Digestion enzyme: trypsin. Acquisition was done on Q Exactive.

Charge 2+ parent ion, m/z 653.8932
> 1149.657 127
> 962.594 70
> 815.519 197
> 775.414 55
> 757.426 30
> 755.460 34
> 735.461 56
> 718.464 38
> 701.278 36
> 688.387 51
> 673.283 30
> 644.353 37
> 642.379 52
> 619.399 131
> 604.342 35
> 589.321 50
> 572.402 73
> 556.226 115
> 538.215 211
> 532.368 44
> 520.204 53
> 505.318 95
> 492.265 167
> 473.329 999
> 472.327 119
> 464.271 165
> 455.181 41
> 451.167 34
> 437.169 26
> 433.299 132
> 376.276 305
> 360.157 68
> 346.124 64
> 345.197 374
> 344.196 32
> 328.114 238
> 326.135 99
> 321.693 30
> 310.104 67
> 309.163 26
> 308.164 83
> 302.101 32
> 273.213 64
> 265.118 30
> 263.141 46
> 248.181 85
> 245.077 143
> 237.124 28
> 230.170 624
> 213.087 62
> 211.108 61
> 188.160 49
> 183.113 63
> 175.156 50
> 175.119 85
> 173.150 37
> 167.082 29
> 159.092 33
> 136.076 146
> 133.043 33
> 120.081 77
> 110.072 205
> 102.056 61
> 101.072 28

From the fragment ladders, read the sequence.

The precursor sits at m/z 653.8932 with charge 2+, so the neutral mass is 1305.772 Da.

Series: y; read from: C-terminus; start: water plus a proton (19.018):
y1 376.276: +357.258 = K(+229.16)
y2 433.299: +57.023 = G
y3 532.368: +99.069 = V
y4 619.399: +87.031 = S
y5 718.464: +99.065 = V
y6 815.519: +97.055 = P
y7 962.594: +147.075 = F
The last y ion falls 344.19 short of MH+, which corresponds to D with the terminal +229.16

b series, N-terminal end first, starting from the mass of a proton (1.007):
b1 345.197: +344.190 = D with the terminal +229.16
b2 492.265: +147.068 = F
b3 589.321: +97.056 = P
b4 688.387: +99.066 = V
b5 775.414: +87.027 = S
MH+ - H2O - last b ion: 513.35 = a mass that would fit K(+229.16) + R

Result: [TMT6plex]-DFPVSVGK[TMT6plex], 1305.770 Da (calculated).

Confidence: near certain
Assigned peaks:
immonium F	120.08
whole tag	230.17
internal FPV	344.20
b1+	345.20
y1+	376.28
y2+	433.30
a2+	464.27
b2+	492.27
y3+	532.37
b3+	589.32
y4+	619.40
b4+	688.39
y5+	718.46
b5+	775.41
y6+	815.52
y7+	962.59